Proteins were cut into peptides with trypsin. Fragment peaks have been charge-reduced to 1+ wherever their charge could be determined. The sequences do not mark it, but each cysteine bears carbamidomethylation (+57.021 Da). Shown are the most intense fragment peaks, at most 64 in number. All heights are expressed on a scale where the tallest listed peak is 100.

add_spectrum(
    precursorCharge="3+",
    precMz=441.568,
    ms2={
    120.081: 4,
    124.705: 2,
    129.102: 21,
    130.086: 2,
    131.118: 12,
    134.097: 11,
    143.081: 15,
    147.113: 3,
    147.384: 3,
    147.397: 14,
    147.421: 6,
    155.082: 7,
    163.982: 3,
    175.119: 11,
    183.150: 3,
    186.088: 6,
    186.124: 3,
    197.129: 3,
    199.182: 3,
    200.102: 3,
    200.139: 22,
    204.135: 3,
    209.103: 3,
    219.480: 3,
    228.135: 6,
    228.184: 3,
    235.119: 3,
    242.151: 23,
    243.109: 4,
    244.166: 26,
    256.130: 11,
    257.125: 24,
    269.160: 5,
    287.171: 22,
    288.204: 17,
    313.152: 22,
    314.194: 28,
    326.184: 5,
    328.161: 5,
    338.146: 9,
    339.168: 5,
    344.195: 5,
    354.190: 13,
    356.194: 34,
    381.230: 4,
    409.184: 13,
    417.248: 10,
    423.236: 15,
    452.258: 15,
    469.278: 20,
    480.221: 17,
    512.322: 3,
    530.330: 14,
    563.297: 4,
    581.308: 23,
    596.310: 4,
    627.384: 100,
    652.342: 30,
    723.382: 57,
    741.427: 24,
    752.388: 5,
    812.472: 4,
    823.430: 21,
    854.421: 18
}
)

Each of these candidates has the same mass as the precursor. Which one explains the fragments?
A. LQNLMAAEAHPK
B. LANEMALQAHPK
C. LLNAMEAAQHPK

Answer: A (LQNLMAAEAHPK). b and y ion matches: 11 for A, 4 for B and 4 for C.

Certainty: confident
Fragment assignments: y1-H2O (129.102) | y1-NH3 (130.086) | y1 (147.113) | b2 (242.151) | y2 (244.166) | EAH internal (338.146) | b3-NH3 (339.168) | b3 (356.194) | y3 (381.230) | AEAH internal (409.184) | y4 (452.258) | b4 (469.278) | y5-H2O (563.297) | y5 (581.308) | y11-H2O(2+) (596.310) | y6 (652.342) | y7 (723.382) | y8 (854.421)